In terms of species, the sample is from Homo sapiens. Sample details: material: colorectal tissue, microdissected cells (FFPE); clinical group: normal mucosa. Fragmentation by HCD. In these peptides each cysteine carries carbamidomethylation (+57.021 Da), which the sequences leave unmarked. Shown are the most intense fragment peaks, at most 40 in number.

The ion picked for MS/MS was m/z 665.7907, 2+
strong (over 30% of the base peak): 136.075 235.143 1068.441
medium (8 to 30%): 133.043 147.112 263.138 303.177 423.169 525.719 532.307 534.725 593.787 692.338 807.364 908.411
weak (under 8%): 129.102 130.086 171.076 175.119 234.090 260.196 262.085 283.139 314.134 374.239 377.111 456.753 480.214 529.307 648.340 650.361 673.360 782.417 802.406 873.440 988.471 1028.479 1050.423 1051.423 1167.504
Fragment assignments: 147.112 (y(1) +K); 260.196 (y(2) +L); 374.239 (y(3) +N); 532.307 (y(5) +GT); 692.338 (y(6) +C); 807.364 (y(7) +D); 908.411 (y(8) +T); 1068.441 (y(9) +C); 534.725 (y(9)^2); 1167.504 (y(10) +V); 263.138 (b(2) +YV); 423.169 (b(3) +C); 129.102 (y(1)-18); 130.086 (y(1)-17); 1050.423 (y(9)-18); 1051.423 (y(9)-17); 525.719 (y(9)-18^2); 235.143 (a(2)); 234.090 (int(CT-28)); 262.085 (int(CT)); 377.111 (int(CTD)); 133.043 (imm. C(cam)); 136.075 (imm. Y)
Sequence: YVCTDCGTNLK
Chance of being right: 99%
Modified residues: only the fixed ones
Elemental formula: C54H87N15O20S2
Precursor mass error: -1.9 ppm
Intensity explained: 83%
Cleavages seen: 9 of 10
Source protein: PDZ and LIM domain protein 1 (PDLIM1, O00151)
Observed mass: 1329.567 Da
Order taken from the database: G7-T8